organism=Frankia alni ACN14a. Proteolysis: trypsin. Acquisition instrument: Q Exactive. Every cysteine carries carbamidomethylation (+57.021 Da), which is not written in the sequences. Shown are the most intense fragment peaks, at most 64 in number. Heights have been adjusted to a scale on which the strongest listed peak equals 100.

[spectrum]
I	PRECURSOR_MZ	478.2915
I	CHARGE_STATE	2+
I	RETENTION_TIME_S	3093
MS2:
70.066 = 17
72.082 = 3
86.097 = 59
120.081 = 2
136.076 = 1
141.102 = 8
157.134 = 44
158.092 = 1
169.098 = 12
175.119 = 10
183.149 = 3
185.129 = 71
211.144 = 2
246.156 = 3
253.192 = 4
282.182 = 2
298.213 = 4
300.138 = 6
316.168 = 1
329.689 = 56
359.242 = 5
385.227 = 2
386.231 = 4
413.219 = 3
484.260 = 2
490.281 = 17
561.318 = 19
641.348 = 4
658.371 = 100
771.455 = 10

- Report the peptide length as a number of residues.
  9 residues.

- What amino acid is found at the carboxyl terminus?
  Arginine (R)

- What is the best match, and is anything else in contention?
  ALLPAMLAR
Posterior probability: 99%

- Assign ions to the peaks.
  - y1, 175.119
- y2, 246.156
- y3, 359.242
- y4, 490.281
- y5, 561.318
- y6, 658.371
- y6²⁺, 329.689
- y7, 771.455
- y7²⁺, 386.231
- b2, 185.129
- b3, 298.213
- y1-NH3, 158.092
- y6-NH3, 641.348
- a2, 157.134
- int(PA-CO), 141.102
- int(PA), 169.098
- int(LP-CO), 183.149
- int(LP), 211.144
- int(LPA), 282.182
- int(PAM), 300.138
- int(AML), 316.168
- int(LPAM), 413.219
- int(PAMLA), 484.260
- imm P, 70.066
- imm L/I, 86.097

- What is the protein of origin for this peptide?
  Short chain dehydrogenase/reductase (FRAAL3042, Q0RLB9), residues 154 to 162.